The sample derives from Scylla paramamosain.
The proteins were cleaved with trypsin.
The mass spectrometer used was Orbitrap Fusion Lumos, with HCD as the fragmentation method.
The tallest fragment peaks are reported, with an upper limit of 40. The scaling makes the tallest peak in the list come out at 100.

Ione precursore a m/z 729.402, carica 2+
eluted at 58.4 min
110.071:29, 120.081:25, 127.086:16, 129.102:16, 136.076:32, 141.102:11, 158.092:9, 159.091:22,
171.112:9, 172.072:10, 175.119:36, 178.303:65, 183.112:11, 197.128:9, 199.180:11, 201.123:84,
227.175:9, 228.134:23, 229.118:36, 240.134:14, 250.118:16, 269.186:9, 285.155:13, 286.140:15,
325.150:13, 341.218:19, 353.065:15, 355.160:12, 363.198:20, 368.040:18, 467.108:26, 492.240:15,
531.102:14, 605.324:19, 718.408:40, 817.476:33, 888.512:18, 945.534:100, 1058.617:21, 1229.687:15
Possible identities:
- DLGNLGAVLIETSR [firm, 99%]
Modified residues: none
Calculated monoisotopic mass: 1456.7886 Da
Intensity explained: 60%
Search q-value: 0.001
Species: Scylla paramamosain
Observed mass: 1456.789 Da
Assigned peaks:
158.092 y(1)-NH3+
171.112 internal-LG
172.072 internal-GN
175.119 y(1)+
199.180 internal-LI-CO
201.123 a(2)+
227.175 internal-LI
228.134 internal-NL
229.118 b(2)+
285.155 internal-LGN
286.140 b(3)+
341.218 internal-LGAV
363.198 y(3)+
492.240 y(4)+
605.324 y(5)+
718.408 y(6)+
817.476 y(7)+
888.512 y(8)+
945.534 y(9)+
1058.617 y(10)+
1229.687 y(12)+